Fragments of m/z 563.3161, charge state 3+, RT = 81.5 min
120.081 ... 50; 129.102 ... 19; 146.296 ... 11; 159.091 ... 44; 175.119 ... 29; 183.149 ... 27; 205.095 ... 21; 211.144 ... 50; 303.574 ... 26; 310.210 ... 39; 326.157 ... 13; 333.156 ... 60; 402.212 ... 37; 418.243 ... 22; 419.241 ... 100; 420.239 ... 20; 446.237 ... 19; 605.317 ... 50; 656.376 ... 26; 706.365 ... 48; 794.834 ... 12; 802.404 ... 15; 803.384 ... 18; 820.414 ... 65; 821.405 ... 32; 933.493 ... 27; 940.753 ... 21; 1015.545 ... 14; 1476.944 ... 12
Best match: FGQLPLVLNTWPFR
Match confidence: secure, 99%
Elemental formula: C83H122N20O18
Precursor mass error: +1.1 ppm
Backbone bonds with an ion: 10 of 13
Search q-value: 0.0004
Protein match: N(4)-(Beta-N-acetylglucosaminyl)-L-asparaginase (AGA, F1MGY9)
Order taken from the database: F1-G2, P5-L6, P12-F13
Explained peaks: y1+ = 175.119 | y3+ = 419.241 | y4+ = 605.317 | y5+ = 706.365 | y6+ = 820.414 | y7+ = 933.493 | b2+ = 205.095 | b3+ = 333.156 | b4+ = 446.237 | b6+ = 656.376 | y3-NH3+ = 402.212 | y6-H2O+ = 802.404 | y6-NH3+ = 803.384 | y8-NH3+ = 1015.545 | a4+ = 418.243 | int. LP-CO = 183.149 | int. LP = 211.144 | int. PLV = 310.210 | Imm-F = 120.081 | Imm-W = 159.091

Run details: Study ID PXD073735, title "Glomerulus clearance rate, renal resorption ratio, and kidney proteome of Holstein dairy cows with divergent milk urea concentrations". This sample is of Bos taurus origin. Digestion enzyme: trypsin. Acquisition instrument: Q Exactive HF.